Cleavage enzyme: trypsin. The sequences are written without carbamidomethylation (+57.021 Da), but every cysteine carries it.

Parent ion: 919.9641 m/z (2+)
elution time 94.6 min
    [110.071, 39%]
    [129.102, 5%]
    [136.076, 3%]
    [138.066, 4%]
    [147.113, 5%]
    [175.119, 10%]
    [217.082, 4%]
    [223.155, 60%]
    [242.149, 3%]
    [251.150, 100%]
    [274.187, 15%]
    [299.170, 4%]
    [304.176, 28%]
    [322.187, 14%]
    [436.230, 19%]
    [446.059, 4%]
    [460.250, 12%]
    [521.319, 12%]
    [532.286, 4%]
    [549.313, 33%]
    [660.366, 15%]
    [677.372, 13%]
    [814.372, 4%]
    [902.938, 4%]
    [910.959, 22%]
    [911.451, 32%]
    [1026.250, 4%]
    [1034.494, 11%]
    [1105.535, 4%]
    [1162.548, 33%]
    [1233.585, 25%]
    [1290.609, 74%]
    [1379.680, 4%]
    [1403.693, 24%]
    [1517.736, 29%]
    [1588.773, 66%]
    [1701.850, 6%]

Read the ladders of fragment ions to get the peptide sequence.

The precursor ion (m/z 919.9641, charge 2+) has a neutral mass of 1837.914 Da.

y ions, from the C-terminus, starting at water plus a proton (19.018):
y1 175.119: +156.101 = R
y2 274.187: +99.068 = V
y ion 460.250: +186.063 = a mass that would fit W, or A + D, or E + G
y ion 660.366: +200.116 = a mass that would fit L/I + S, or T + V
y ion 1034.494: +374.128 = a gap that this step does not resolve
y ion 1105.535: +71.041 = A
y ion 1162.548: +57.013 = G
y ion 1233.585: +71.037 = A
y ion 1290.609: +57.024 = G
y ion 1403.693: +113.084 = L/I
y ion 1517.736: +114.043 = N
y ion 1588.773: +71.037 = A
y ion 1701.850: +113.077 = L/I
From the final y ion to the full peptide (MH+): 137.07 = H

b series read N-terminus first; origin at a proton (1.007):
b2 251.150: +250.143 = a mass that would fit H + L/I
b3 322.187: +71.037 = A
b4 436.230: +114.043 = N
b5 549.313: +113.083 = L/I
b ion 677.372: +128.059 = a mass that would fit Q, or A + G
b ion 1379.680: +702.308 = a gap that this step does not resolve

These steps get as far as HLANLGAGA[374.128 Da][200.116 Da][186.063 Da]VR, leaving the gaps open. Read L as L or I.

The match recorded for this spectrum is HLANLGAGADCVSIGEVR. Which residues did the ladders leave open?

The gap of 374.128 is DC(cam)V, calculated 374.126.
The gap of 200.116 is SI, calculated 200.116.
The gap of 186.063 is GE, calculated 186.064.
Peptide mass: 1837.910 Da (calculated).

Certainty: confident, 99%
Fragment matches: 251.150 b2, 1290.609 y13, 1588.773 y16, 223.155 a2, 110.071 immonium H, 1162.548 y11, 549.313 b5, 911.451 p-NH3 2+, 1517.736 y15, 304.176 b3-H2O, 1233.585 y12, 1403.693 y14, 910.959 p-H2O 2+, 436.230 b4, 274.187 y2, 660.366 y6, 322.187 b3, 677.372 b7, 521.319 a5, 460.250 y4, 1034.494 y9, 175.119 y1, 1701.850 y17, 1379.680 b14, 1105.535 y10, 299.170 int. LAN, 532.286 b5-NH3, 242.149 int. LGA